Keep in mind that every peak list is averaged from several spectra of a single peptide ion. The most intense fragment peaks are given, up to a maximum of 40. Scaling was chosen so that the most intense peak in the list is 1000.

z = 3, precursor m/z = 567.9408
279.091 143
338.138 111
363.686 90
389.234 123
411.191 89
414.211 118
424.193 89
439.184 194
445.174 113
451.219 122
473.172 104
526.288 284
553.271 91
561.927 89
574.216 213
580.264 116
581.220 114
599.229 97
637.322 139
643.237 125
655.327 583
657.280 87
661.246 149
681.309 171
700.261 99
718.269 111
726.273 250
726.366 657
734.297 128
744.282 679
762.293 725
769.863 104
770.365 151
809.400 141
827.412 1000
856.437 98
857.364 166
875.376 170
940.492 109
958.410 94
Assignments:
338.14: internal AEH
363.69: y(6)++
389.23: y(3)
414.21: y(7)++
439.18: internal TAEH
445.17: a(4)
451.22: internal AEHI
473.17: b(4)
526.29: y(4)
561.93: p-H2O+++
574.22: b(5)
637.32: y(5)-H2O
643.24: b(6)-H2O
655.33: y(5)
657.28: b(12)++
661.25: b(6)
726.37: y(6)
734.30: a(7)
744.28: b(7)-H2O
762.29: b(7)
769.86: y(14)++
770.37: y(14)++ isotope
809.40: y(7)-H2O
827.41: y(7)
857.36: b(8)-H2O
875.38: b(8)
940.49: y(8)
958.41: b(9)-H2O
Potential peptides: {"YGDHTSTITAEHIEK": 0.99}

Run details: The biological material was derived from Zea mays. Fragmentation: CID.